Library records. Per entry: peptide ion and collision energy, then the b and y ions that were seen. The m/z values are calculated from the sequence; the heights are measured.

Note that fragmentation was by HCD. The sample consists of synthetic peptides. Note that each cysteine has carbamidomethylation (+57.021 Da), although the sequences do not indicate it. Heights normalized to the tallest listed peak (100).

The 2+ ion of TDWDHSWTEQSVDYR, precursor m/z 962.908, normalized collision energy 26
• 175.119 → 8 y1
• 217.082 → 4 b2
• 338.182 → 100 y2
• 453.209 → 12 y3
• 518.188 → 6 b4
• 639.310 → 13 y5
• 655.247 → 29 b5
• 704.318 → 58 y11^2+
• 742.279 → 28 b6
• 761.831 → 18 y12^2+
• 767.368 → 20 y6
• 854.871 → 60 y13^2+
• 896.411 → 20 y7
• 912.385 → 5 y14^2+
• 928.358 → 12 b7
• 997.458 → 35 y8
• 1029.406 → 5 b8
• 1158.449 → 7 b9
• 1183.538 → 43 y9
• 1270.570 → 62 y10
• 1286.507 → 8 b10
• 1407.629 → 9 y11
• 1472.608 → 5 b12
• 1522.656 → 7 y12
• 1587.635 → 39 b13
• 1750.698 → 3 b14

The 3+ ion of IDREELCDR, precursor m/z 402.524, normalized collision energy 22
• 175.119 → 3 y1
• 193.113 → 1 b3^2+
• 225.592 → 2 y3^2+
• 229.118 → 1 b2
• 257.635 → 1 b4^2+
• 282.134 → 2 y4^2+
• 290.146 → 4 y2
• 322.156 → 4 b5^2+
• 378.698 → 2 b6^2+
• 385.219 → 1 b3
• 450.177 → 25 y3
• 458.713 → 1 b7^2+
• 489.227 → 10 y7^2+
• 514.262 → 1 b4
• 516.227 → 1 b8^2+
• 546.741 → 100 y8^2+
• 563.261 → 6 y4
• 643.305 → 15 b5
• 692.303 → 1 y5
• 756.389 → 2 b6
• 821.346 → 1 y6

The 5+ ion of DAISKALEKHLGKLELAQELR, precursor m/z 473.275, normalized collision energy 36
• 175.119 → 94 y1
• 187.071 → 40 b2
• 288.203 → 100 y2
• 300.155 → 12 b3
• 417.246 → 98 y3
• 545.304 → 95 y4
• 545.314 → 95 b15^3+
• 616.341 → 68 y5
• 703.909 → 25 y12^2+
• 729.425 → 28 y6
• 767.957 → 13 y13^2+
• 858.468 → 23 y7
• 971.552 → 19 y8

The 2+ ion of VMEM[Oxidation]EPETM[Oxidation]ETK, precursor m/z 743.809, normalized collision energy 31
• 147.113 → 5 y1
• 231.116 → 22 b2
• 248.160 → 12 y2
• 360.159 → 13 b3
• 377.203 → 8 y3
• 426.194 → 14 y7^2+
• 507.194 → 7 b4
• 524.238 → 9 y4
• 625.286 → 15 y5
• 628.755 → 3 y10^2+
• 636.237 → 3 b5
• 694.275 → 3 y11^2+
• 754.329 → 3 y6
• 851.382 → 100 y7
• 980.424 → 18 y8
• 1127.459 → 13 y9
• 1239.458 → 3 b10
• 1256.502 → 9 y10

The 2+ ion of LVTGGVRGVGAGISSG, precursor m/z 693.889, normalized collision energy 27
• 163.071 → 39 y2
• 213.160 → 90 b2
• 250.103 → 90 y3
• 314.207 → 17 b3
• 363.187 → 6 y4
• 371.229 → 3 b4
• 420.209 → 10 y5
• 420.259 → 1 b9^2+
• 428.250 → 7 b5
• 448.769 → 1 b10^2+
• 484.288 → 4 b11^2+
• 491.246 → 5 y6
• 512.799 → 37 b12^2+
• 527.319 → 3 b6
• 548.267 → 17 y7
• 569.341 → 19 b13^2+
• 587.812 → 15 y14^2+
• 612.857 → 24 b14^2+
• 637.347 → 3 y15^2+
• 656.373 → 4 b15^2+
• 683.420 → 13 b7
• 704.357 → 4 y9
• 740.441 → 3 b8
• 839.510 → 42 b9
• 860.458 → 15 y10
• 896.531 → 12 b10
• 959.527 → 4 y11
• 967.568 → 31 b11
• 1016.548 → 11 y12
• 1024.590 → 83 b12
• 1073.570 → 28 y13
• 1137.674 → 87 b13
• 1174.617 → 100 y14
• 1224.706 → 17 b14
• 1273.686 → 3 y15

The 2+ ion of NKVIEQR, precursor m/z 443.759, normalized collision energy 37
• 175.119 → 27 y1
• 243.145 → 16 b2
• 303.178 → 42 y2
• 342.214 → 13 b3
• 432.220 → 13 y3
• 545.304 → 82 y4
• 644.373 → 100 y5

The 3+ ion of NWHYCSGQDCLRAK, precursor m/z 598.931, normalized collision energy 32
• 147.113 → 28 y1
• 218.150 → 9 y2
• 301.130 → 34 b2
• 324.187 → 29 y5^2+
• 374.251 → 21 y3
• 381.700 → 14 y6^2+
• 438.188 → 25 b3
• 453.172 → 5 b7^2+
• 474.240 → 12 y8^2+
• 487.335 → 28 y4
• 517.756 → 9 y9^2+
• 597.771 → 21 y10^2+
• 601.252 → 6 b4
• 647.366 → 45 y5
• 679.303 → 69 y11^2+
• 747.832 → 100 y12^2+
• 761.282 → 7 b5
• 762.393 → 75 y6
• 848.314 → 11 b6
• 890.451 → 15 y7
• 905.336 → 14 b7
• 947.473 → 17 y8
• 1034.505 → 24 y9
• 1194.535 → 19 y10
• 1357.599 → 9 y11

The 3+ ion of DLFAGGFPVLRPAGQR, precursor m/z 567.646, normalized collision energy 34
• 175.119 → 4 y1
• 229.118 → 24 b2
• 303.178 → 1 y2
• 342.699 → 1 y6^2+
• 360.199 → 2 y3
• 376.187 → 10 b3
• 399.241 → 1 y7^2+
• 431.236 → 1 y4
• 447.224 → 1 b4
• 448.775 → 1 y8^2+
• 497.301 → 14 y9^2+
• 504.245 → 1 b5
• 528.289 → 4 y5
• 570.835 → 4 y10^2+
• 599.346 → 14 y11^2+
• 627.857 → 100 y12^2+
• 663.375 → 94 y13^2+
• 736.910 → 41 y14^2+
• 993.595 → 1 y9

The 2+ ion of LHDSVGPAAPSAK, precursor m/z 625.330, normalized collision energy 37
• 147.113 → 9 y1
• 218.150 → 15 y2
• 251.150 → 85 b2
• 305.182 → 10 y3
• 353.680 → 1 b7^2+
• 366.177 → 24 b3
• 389.198 → 2 b8^2+
• 402.235 → 100 y4
• 424.717 → 1 b9^2+
• 453.209 → 9 b4
• 473.272 → 17 y5
• 544.309 → 2 y6
• 552.278 → 7 b5
• 568.788 → 17 y12^2+
• 609.299 → 5 b6
• 641.362 → 13 y7
• 698.383 → 26 y8
• 706.352 → 1 b7
• 777.389 → 4 b8
• 797.452 → 5 y9
• 848.426 → 5 b9
• 884.484 → 11 y10
• 945.479 → 1 b10
• 999.511 → 17 y11
• 1032.511 → 1 b11
• 1136.569 → 1 y12